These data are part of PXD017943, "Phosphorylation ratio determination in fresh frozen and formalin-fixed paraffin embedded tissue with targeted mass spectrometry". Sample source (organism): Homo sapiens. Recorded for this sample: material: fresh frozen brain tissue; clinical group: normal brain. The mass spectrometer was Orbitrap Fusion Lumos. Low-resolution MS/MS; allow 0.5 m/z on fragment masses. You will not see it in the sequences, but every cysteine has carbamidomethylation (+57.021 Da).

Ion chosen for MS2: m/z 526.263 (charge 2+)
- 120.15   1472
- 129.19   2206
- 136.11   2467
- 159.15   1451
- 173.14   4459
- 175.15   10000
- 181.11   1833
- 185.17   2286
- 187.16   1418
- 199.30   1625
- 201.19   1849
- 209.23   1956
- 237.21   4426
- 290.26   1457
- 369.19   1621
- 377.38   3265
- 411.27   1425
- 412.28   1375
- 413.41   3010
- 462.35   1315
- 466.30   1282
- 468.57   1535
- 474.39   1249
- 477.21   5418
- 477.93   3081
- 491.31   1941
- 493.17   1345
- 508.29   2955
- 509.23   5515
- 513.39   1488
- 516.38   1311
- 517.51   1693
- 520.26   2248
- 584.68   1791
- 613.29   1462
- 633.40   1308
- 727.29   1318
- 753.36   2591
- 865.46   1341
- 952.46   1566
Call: SLAPS[Phospho]LLDR
Estimated probability: 98%
Modifications: phosphorylation on S5; Molecular formula: C42H75N12O17P; Intensity explained: 36%; Bond coverage: 5 of 8; Protein: Protein kish-A (TMEM167A, Q8TBQ9); Order not fixed by the main ion series: S1-L2, A3-P4
Assigned peaks: y1 at 175.15; p-H3PO4(2+) at 477.21; a2 at 173.14; y7-H3PO4(2+) at 377.38; y7-H3PO4 at 753.36; b2 at 201.19; p-H2O(2+) at 517.51; b4 at 369.19; y2 at 290.26; y4 at 516.38